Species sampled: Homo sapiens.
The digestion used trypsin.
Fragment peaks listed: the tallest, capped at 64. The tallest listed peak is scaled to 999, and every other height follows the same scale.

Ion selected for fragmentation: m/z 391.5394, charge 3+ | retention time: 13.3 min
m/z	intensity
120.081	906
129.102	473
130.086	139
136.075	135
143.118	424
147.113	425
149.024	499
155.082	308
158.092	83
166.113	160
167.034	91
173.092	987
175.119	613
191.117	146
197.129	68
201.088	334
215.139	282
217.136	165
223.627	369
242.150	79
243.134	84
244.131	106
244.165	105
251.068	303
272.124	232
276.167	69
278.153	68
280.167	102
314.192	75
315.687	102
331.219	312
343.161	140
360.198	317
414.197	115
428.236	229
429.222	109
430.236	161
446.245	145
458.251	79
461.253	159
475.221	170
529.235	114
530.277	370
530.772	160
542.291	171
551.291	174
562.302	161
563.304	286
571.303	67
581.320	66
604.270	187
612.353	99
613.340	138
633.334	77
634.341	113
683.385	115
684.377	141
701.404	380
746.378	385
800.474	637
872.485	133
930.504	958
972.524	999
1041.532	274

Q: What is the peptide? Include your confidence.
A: AEGDVAALN[+0.9840]RR
Reliability: 99%

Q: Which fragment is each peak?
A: 158.09 y1-NH3 | 166.11 y2^2+ | 173.09 a2 | 175.12 y1 | 201.09 b2 | 223.63 y3^2+ | 242.15 internal VAA | 272.12 internal GDV | 280.17 y4^2+ | 314.19 y2-NH3 | 315.69 y5^2+ | 331.22 y2 | 343.16 internal GDVA | 428.24 y3-H2O | 429.22 y3-NH3 | 446.25 y3 | 458.25 y8^2+ | 542.29 y10-H2O^2+ | 551.29 y10^2+ | 613.34 y5-NH3 | 684.38 y6-NH3 | 701.40 y6 | 800.47 y7 | 972.52 y9

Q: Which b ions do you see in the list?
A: b2.

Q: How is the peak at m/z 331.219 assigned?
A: The peak at m/z 331.219 comes from y2, that is, the last 2 residues (RR), charge 1+.

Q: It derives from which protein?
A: Tropomyosin alpha-4 chain (TPM4, P67936), residues 45 to 55.